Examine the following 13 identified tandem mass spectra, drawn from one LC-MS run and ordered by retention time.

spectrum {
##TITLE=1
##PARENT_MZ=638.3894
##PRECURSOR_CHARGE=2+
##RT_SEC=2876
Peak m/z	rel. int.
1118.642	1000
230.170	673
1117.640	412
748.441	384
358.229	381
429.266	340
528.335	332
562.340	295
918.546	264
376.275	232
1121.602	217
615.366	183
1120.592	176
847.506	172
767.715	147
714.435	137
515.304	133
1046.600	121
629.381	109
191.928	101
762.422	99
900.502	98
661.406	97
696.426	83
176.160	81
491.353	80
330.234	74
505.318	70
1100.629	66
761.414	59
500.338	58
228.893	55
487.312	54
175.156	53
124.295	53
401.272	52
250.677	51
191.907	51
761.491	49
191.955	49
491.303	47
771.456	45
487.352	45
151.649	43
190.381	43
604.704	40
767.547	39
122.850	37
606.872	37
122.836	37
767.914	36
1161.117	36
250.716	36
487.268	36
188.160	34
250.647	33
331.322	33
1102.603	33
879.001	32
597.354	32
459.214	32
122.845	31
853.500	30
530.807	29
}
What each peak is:
376.275: y1 +K(+229.16)
505.318: y2 +E
562.340: y3 +G
661.406: y4 +V
748.441: y5 +S
847.506: y6 +V
918.546: y7 +A
358.229: b1 +(+229.16)-Q
429.266: b2 +A
528.335: b3 +V
615.366: b4 +S
714.435: b5 +V
771.456: b6 +G
900.502: b7 +E
487.312: y2-H2O
597.354: b4-H2O
696.426: b5-H2O
330.234: a1
401.272: a2
500.338: a3
629.381: precursor-H2O++
230.170: tag ion
Suggested sequence: (+229.16)-QAVSVGEK(+229.16), confident, 99%
Share of listed intensity explained: 52% | Order not fixed by the main ion series: none

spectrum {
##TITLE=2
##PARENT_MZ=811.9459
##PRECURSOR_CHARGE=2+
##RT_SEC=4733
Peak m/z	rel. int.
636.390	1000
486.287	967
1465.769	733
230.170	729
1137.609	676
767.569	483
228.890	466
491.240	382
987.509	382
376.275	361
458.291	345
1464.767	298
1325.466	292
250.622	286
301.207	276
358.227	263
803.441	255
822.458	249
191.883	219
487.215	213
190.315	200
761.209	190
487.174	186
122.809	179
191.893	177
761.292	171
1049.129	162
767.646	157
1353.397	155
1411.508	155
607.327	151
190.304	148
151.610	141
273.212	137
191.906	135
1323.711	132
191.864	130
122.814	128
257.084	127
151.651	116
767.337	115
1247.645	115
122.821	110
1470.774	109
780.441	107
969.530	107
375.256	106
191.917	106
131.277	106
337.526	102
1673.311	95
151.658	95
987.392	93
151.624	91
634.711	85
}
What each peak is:
376.275: y1 +K(+229.16)
636.390: y3 +PY
822.458: y5 +GE
969.530: y6 +F
1137.609: y8 +PA
301.207: b1 +(+229.16)-A
358.227: b2 +G
486.287: b3 +Q
987.509: b8
273.212: a1
458.291: a3
803.441: precursor-NH3++
230.170: tag ion
Suggested sequence: (+229.16)-AGQPAFGEPYK(+229.16), fairly confident, 90%
Share of listed intensity explained: 43% | Protein match: 2',3'-cyclic-nucleotide 2'-phosphodiesterase (E6L36_07875, A0A508Z7Z4) | Protein's organism: Lacticaseibacillus rhamnosus | Order not fixed by the main ion series: P4-A5, G7-E8, P9-Y10

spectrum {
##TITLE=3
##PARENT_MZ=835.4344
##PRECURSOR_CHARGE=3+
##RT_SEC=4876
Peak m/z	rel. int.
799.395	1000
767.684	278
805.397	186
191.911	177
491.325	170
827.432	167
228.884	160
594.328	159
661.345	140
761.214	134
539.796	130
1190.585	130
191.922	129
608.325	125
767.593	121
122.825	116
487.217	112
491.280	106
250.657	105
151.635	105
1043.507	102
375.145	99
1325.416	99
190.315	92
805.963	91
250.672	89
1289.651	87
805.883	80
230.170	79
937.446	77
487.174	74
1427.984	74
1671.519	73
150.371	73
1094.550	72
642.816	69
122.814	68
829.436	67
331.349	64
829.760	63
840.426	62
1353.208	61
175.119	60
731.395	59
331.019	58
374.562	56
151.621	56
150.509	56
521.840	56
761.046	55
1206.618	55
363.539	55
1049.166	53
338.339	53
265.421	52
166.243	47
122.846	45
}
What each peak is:
175.119: y1 +R
827.432: y9
1043.507: y11 +TD
1190.585: y12 +F
1289.651: y13 +V
1094.550: y22++
539.796: b9++
608.325: b10++ +H
731.395: b12++ +VF
829.436: precursor-H2O+++
829.760: precursor-NH3+++
230.170: tag ion
Suggested sequence: (+229.16)-SPQAASHLGHVFTDGPAAEGGLR, fairly confident, 90%
Share of listed intensity explained: 18% | Protein match: Peptide methionine sulfoxide reductase MsrB (msrB, A0AAQ2MWJ2) | Protein's organism: Lacticaseibacillus rhamnosus | Order not fixed by the main ion series: P2-G9, T13-D14, G15-L22

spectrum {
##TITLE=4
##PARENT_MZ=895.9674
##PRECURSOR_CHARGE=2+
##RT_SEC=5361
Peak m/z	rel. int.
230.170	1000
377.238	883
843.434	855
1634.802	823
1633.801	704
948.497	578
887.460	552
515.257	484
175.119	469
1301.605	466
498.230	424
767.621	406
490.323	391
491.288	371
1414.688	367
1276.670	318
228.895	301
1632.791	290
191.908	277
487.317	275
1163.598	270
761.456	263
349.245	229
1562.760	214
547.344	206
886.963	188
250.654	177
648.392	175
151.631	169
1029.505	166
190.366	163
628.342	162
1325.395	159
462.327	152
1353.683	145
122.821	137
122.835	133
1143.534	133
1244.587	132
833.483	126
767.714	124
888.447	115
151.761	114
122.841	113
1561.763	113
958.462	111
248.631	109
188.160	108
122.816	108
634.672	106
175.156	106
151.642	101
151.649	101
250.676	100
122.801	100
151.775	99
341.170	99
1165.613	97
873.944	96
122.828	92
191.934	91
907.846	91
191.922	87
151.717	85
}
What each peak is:
175.119: y1 +R
515.257: y4 +PNE
628.342: y5 +L
843.434: y7 +TN
958.462: y8 +D
1029.505: y9 +A
1143.534: y10 +N
1244.587: y11 +T
1301.605: y12 +G
1414.688: y13 +I
377.238: b1 +(+229.16)-F
490.323: b2 +I
547.344: b3 +G
648.392: b4 +T
833.483: b6 +NA
948.497: b7 +D
1163.598: b9 +TN
1276.670: b10 +L
498.230: y4-NH3
349.245: a1
462.327: a2
886.963: precursor-H2O++
887.460: precursor-NH3++
230.170: tag ion
Suggested sequence: (+229.16)-FIGTNADTNLPNER, confident, 99%
Share of listed intensity explained: 55% | Order not fixed by the main ion series: T8-N9, P11-E13

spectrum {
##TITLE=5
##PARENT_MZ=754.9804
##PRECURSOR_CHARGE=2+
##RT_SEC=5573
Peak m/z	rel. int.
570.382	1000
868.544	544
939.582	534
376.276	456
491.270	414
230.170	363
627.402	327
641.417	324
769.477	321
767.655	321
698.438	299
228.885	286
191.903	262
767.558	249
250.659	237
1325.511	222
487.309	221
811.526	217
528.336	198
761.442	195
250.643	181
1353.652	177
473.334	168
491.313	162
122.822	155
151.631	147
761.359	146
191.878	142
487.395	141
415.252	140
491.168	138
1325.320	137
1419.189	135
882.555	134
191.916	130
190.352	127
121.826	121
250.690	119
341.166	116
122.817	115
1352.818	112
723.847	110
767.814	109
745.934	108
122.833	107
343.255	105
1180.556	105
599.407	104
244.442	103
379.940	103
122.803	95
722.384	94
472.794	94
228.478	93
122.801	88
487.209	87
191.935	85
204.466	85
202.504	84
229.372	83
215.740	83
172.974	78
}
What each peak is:
376.276: y1 +K(+229.16)
473.334: y2 +P
570.382: y3 +P
641.417: y4 +A
811.526: y6 +AV
882.555: y7 +A
491.313: y8++ +V
415.252: b2 +(+229.16)-GQ
528.336: b3 +L
627.402: b4 +V
698.438: b5 +A
769.477: b6 +A
868.544: b7 +V
939.582: b8 +A
599.407: a4
230.170: tag ion
Suggested sequence: (+229.16)-GQLVAAVAPPK(+229.16), confident, 99%
Share of listed intensity explained: 44% | Order not fixed by the main ion series: G1-Q2

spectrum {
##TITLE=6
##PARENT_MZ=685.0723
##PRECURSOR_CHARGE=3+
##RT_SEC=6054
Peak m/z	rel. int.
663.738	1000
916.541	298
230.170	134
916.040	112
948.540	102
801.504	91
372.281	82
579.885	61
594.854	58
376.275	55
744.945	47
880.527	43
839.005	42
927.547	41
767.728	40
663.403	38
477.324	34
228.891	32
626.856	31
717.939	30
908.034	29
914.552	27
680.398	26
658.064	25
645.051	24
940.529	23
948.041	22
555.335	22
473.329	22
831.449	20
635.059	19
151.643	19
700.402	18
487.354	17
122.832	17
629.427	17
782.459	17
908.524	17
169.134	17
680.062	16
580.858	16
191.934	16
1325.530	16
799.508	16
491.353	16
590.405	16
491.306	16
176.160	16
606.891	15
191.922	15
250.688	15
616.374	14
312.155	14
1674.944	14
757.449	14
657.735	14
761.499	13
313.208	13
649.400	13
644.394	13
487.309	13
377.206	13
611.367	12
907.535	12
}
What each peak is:
376.275: y1 +K(+229.16)
477.324: y2 +T
590.405: y3 +I
801.504: y5 +PN
579.885: y6++ +K(+229.16)
717.939: y8++ +FE
782.459: y9++ +E
839.005: y10++ +I
377.206: b1 +(+229.16)-M(+15.99)
626.856: b6++
555.335: b3-CH4SO
831.449: b5-CH4SO
663.738: precursor-CH4SO+++
230.170: tag ion
Suggested sequence: (+229.16)-M(+15.99)IEFEK(+229.16)PNITK(+229.16), fairly confident, 90%
Share of listed intensity explained: 50% | Protein match: DNA-directed RNA polymerase subunit alpha (rpoA, A0A0E3CQ94) | Protein's organism: Lacticaseibacillus rhamnosus | Order not fixed by the main ion series: F4-E5, P7-N8

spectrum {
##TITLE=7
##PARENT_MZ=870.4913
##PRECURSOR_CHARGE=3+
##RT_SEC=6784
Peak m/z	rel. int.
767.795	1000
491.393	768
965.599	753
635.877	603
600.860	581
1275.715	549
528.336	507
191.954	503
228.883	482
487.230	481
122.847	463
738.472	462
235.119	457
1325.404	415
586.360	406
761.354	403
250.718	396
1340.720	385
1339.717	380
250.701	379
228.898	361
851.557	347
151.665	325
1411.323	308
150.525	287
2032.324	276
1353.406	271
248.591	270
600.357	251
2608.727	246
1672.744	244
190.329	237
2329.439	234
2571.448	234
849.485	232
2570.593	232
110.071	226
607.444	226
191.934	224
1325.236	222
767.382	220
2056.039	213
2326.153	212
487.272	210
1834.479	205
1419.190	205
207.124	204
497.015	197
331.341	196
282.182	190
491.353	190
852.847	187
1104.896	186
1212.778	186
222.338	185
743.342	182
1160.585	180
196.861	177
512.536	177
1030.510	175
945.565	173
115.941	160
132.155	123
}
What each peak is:
1030.510: y7
1339.717: y10 +PLV
528.336: b3 +(+229.16)-QAV
738.472: b5 +PL
851.557: b6 +I
965.599: b7 +N
600.357: b9++ +PH
635.877: b10++ +A
1275.715: y10-CH4SO
110.071: imm(H)
1340.720: y10 iso1
Suggested sequence: (+229.16)-QAVPLINPHAPLVGTGM(+15.99)EYK(+229.16), fairly confident, 90%
Share of listed intensity explained: 23% | Protein match: DNA-directed RNA polymerase subunit beta (rpoB, A0AAQ2MYH5) | Protein's organism: Lacticaseibacillus rhamnosus | Order not fixed by the main ion series: Q1-V3, P4-L5, P8-H9, P11-V13, G14-K20

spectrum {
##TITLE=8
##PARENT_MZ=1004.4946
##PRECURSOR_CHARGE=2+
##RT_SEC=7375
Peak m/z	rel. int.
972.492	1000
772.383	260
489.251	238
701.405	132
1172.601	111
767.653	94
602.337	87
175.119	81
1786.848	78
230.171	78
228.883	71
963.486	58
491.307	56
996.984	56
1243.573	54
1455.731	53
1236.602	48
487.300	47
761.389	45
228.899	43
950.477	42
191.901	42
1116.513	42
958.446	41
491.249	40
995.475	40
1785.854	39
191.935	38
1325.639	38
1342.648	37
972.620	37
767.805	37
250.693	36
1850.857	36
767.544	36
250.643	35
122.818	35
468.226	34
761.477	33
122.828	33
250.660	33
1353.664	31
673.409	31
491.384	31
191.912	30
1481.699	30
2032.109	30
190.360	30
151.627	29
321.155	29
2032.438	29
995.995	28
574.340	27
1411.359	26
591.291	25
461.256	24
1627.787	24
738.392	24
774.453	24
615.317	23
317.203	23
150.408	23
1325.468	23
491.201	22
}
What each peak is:
175.119: y1 +R
772.383: y6
958.446: y8 +AD
317.203: b1 +(+229.16)-S
489.251: b3 +GD
602.337: b4 +L
701.405: b5 +V
1236.602: b10
321.155: y2-NH3
468.226: y3-NH3
1243.573: y11-CH4SO
1342.648: y12-CH4SO
1455.731: y13-CH4SO
1627.787: y15-CH4SO
1172.601: b10-CH4SO
461.256: a3
574.340: a4
673.409: a5
972.492: precursor-CH4SO++
230.171: tag ion
Suggested sequence: (+229.16)-SGDLVTM(+15.99)TADGMVFYR, fairly confident, 90%
Share of listed intensity explained: 59% | Protein match: D-alanine--D-alanyl carrier protein ligase (dltA, P35854) | Protein's organism: Lacticaseibacillus rhamnosus | Order not fixed by the main ion series: G2-D3, T6-T8, A9-D10, G11-Y15

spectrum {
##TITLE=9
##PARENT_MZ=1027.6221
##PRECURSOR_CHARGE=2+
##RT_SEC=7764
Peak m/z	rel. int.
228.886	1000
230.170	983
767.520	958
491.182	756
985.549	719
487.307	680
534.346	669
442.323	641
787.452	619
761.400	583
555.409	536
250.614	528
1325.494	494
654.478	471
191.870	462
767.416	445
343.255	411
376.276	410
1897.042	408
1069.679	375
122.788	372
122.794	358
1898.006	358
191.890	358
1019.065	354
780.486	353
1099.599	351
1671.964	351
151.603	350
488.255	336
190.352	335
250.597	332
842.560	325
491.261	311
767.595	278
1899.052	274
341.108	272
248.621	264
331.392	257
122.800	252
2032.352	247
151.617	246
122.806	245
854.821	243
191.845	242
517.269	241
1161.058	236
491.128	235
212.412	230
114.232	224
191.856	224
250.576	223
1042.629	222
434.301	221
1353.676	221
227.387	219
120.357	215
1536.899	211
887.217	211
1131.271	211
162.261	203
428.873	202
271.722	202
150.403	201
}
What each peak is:
376.276: y1 +K(+229.16)
787.452: y6
985.549: y8 +PT
1099.599: y9 +N
343.255: b1 +(+229.16)-L
442.323: b2 +V
555.409: b3 +L
654.478: b4 +V
842.560: b6 +TS
1069.679: b8 +IN
230.170: tag ion
Suggested sequence: (+229.16)-LVLVTSINPTPAGEGK(+229.16), confident, 99%
Share of listed intensity explained: 24% | Protein match: Formate--tetrahydrofolate ligase (fhs, A0AAP8J335) | Protein's organism: Lacticaseibacillus rhamnosus | Order not fixed by the main ion series: T5-S6, P9-T10, P11-G15

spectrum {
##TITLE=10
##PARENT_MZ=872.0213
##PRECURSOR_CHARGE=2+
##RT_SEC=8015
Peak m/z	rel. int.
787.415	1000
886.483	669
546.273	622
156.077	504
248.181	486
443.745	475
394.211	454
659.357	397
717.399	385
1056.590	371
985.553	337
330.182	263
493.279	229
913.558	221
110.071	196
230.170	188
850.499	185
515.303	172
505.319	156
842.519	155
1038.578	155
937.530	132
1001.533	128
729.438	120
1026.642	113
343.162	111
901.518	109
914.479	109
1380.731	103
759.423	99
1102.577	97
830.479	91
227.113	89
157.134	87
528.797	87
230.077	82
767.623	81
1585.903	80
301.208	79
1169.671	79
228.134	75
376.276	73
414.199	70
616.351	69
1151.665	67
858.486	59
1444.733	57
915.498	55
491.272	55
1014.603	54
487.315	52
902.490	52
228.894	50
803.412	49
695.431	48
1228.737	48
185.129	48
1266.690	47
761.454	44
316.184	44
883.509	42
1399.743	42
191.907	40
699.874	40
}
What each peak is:
376.276: y1 +K(+229.16)
505.319: y2 +E
717.399: y4 +PD
830.479: y5 +L
901.518: y6 +A
1014.603: y7 +L
1228.737: y9 +TL
301.208: b1 +(+229.16)-A
515.303: b3 +VD
616.351: b4 +T
729.438: b5 +L
842.519: b6 +L
913.558: b7 +A
1026.642: b8 +L
883.509: y6-H2O
230.170: tag ion
Suggested sequence: (+229.16)-AVDTLLALPDEK(+229.16), confident, 99%
Share of listed intensity explained: 19% | Protein match: Fumarate hydratase class II (fumC, A0AAP8IZJ6) | Protein's organism: Lacticaseibacillus rhamnosus | Order not fixed by the main ion series: V2-D3, P9-D10

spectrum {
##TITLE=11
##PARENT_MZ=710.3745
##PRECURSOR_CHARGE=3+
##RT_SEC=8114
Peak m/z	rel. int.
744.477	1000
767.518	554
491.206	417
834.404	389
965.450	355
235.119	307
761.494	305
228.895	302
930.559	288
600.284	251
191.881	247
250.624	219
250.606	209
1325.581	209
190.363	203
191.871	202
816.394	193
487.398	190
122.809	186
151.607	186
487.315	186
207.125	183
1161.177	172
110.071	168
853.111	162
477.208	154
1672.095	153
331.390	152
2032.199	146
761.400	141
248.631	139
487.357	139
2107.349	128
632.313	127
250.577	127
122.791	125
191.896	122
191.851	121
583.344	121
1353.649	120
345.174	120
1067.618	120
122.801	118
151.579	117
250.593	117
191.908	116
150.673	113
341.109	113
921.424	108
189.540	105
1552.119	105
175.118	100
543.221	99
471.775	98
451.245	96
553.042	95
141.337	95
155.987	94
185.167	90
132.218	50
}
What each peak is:
175.118: y1 +R
744.477: y6
930.559: y7 +W
1067.618: y8 +H
632.313: b4
834.404: b6 +TT
965.450: b7 +M
600.284: b9++ +PH
816.394: b6-H2O
110.071: imm(H)
Suggested sequence: (+229.16)-ETGDTTMPHWPVIIFR, fairly confident, 90%
Share of listed intensity explained: 27% | Order not fixed by the main ion series: E1-D4, P11-F15

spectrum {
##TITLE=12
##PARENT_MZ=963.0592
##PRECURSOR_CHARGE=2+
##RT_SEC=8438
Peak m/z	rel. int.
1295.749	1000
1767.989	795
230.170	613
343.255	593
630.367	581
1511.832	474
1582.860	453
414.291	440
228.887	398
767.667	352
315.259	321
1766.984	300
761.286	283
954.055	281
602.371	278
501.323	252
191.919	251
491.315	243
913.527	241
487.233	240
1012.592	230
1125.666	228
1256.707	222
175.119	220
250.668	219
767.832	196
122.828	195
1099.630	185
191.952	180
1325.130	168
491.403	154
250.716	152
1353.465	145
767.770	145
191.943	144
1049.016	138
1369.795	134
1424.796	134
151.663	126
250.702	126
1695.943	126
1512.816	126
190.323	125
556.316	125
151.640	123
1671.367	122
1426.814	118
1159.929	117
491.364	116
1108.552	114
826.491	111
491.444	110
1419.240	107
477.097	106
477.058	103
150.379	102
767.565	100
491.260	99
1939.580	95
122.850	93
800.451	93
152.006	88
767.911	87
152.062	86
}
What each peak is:
175.119: y1 +R
556.316: y5
800.451: y7 +ML
1099.630: y10 +SVL
1295.749: y12 +PV
1424.796: y13 +E
1511.832: y14 +S
1582.860: y15 +A
343.255: b1 +(+229.16)-L
414.291: b2 +A
501.323: b3 +S
630.367: b4 +E
826.491: b6 +PV
913.527: b7 +S
1012.592: b8 +V
1125.666: b9 +L
1256.707: b10 +M
1369.795: b11 +L
1426.814: b12 +G
315.259: a1
602.371: a4
954.055: precursor-H2O++
230.170: tag ion
Suggested sequence: (+229.16)-LASEPVSVLMLGPQVR, confident, 99%
Share of listed intensity explained: 51% | Order not fixed by the main ion series: P5-V6, P13-V15

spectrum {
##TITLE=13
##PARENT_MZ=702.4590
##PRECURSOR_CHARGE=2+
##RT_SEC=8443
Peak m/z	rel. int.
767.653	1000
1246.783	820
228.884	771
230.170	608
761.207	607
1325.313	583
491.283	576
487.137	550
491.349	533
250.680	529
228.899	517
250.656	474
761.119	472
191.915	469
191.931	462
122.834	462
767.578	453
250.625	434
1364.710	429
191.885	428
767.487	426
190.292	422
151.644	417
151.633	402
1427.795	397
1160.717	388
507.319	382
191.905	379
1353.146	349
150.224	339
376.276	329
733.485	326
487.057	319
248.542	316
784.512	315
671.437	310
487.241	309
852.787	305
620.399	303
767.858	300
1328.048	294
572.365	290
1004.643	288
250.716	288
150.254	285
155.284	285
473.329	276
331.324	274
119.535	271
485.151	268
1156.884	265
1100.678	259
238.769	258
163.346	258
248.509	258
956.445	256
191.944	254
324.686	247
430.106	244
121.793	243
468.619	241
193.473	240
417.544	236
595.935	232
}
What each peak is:
376.276: y1 +K(+229.16)
507.319: y2 +M
620.399: y3 +L
733.485: y4 +L
1004.643: y7 +TAV
572.365: b4
671.437: b5 +V
784.512: b6 +L
1100.678: y8-NH3
473.329: a3
230.170: tag ion
Suggested sequence: (+229.16)-GLTAVLLMK(+229.16), fairly confident, 90%
Share of listed intensity explained: 15% | Order not fixed by the main ion series: G1-L2, T3-A4

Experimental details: Source species: Lacticaseibacillus rhamnosus. Conditions of this sample: strain: BS-Pro-8 (KCTC 15876BP); material: bacterial vesicles (extracellular vesicles and cell-derived vesicles, pooled); method: TMT 6-plex, nano-LC C18, Orbitrap Exploris 480; tmt channels: extracellular vesicles and cell-derived vesicles. Enzyme used for proteolysis: trypsin. The data were collected using HCD fragmentation.